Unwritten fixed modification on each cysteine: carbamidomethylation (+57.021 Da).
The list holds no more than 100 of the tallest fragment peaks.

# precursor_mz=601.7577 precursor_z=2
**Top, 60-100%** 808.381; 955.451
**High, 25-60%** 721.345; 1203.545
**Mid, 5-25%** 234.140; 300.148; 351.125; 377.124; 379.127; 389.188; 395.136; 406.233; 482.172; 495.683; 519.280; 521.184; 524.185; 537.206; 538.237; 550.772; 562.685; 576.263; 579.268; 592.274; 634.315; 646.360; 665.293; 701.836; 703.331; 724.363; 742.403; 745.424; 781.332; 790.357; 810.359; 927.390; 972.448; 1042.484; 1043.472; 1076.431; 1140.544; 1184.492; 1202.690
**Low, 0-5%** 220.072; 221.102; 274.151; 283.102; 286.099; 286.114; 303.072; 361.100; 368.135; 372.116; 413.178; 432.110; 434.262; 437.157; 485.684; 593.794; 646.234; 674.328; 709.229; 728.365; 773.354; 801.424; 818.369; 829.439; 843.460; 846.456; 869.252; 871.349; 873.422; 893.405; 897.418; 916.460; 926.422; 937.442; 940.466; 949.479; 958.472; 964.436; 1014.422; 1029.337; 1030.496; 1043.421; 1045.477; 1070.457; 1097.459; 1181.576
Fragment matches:
220.072 → a2
377.124 → b3-H2O
395.136 → b3
482.172 → b4
519.280 → y5
634.315 → y6
703.331 → y7-H2O
721.345 → y7
790.357 → y8-H2O
808.381 → y8
937.442 → y9-H2O
955.451 → y9
1042.484 → y10
Possible sequences: {"CSFSSDSGLSR": "99%"}
PTMs: only the fixed ones
Elemental formula: C47H75N15O20S
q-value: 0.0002
Source protein: Uncharacterized protein NG8 (NG8, O70357)
Residues: 14-24
Neutral mass: 1201.501 Da

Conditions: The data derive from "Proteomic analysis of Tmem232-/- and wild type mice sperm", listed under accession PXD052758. The biological source of the sample is Mus musculus. Sample conditions: material: sperm from caudal epididymis; time: 8 weeks old; multiplexed genotypes: Tmem232 knockout and wild type. enzyme=trypsin. Measured on timsTOF Pro. The software merged each recognised isotope cluster into one peak at charge 1.